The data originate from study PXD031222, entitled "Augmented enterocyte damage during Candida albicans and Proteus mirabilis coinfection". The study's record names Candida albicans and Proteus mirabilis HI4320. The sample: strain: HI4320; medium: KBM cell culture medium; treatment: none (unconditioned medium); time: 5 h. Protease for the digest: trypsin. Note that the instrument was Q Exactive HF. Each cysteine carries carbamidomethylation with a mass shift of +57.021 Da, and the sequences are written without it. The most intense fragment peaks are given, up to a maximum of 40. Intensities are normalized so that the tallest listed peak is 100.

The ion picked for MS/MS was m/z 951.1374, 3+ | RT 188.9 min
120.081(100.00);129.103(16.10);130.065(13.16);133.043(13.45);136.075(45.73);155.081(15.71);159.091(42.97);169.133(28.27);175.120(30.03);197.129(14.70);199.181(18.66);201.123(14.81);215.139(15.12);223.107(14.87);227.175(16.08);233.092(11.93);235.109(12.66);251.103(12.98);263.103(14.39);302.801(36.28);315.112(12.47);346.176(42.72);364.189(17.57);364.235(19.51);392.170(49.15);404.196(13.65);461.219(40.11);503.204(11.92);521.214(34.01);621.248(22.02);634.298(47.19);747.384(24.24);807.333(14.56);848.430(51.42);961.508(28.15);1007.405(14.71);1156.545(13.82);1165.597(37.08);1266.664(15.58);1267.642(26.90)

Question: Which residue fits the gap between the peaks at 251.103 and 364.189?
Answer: For a gap of 113.086, the match is leucine or isoleucine (L/I), with residue mass 113.084.

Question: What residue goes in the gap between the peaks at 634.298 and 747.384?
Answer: Gap 113.086: leucine or isoleucine (L/I), residue mass 113.084.

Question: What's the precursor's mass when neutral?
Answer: First m/z − 1.00728, then × 3: 2850.390 Da.

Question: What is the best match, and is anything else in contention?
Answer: YSLINPFSYADSNLTGFLTILEGCR
Conf.: 99%

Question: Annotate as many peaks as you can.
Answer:
120.081  imm F
133.043  imm C(cam)
136.075  imm Y
175.120  y1
197.129  internal LT-H2O
199.181  internal LI-CO
201.123  internal SL
215.139  internal LT
223.107  a2
227.175  internal LI
233.092  b2-H2O
235.109  internal FS
251.103  b2
346.176  b3-H2O
364.189  b3
392.170  y3
503.204  y4-H2O
521.214  y4
634.298  y5
747.384  y6
848.430  y7
961.508  y8
1165.597  y10
1266.664  y11

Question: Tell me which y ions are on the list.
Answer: y1, y3, y4, y5, y6, y7, y8, y10 and y11.

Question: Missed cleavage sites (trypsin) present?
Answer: Count: 0.

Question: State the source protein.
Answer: Nucleotide sugar epimerase (wbnF, B4F144, Proteus mirabilis), residues 91 to 115.

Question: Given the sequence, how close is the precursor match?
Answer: The deviation from the calculated m/z of 951.1372 is +0.2 ppm.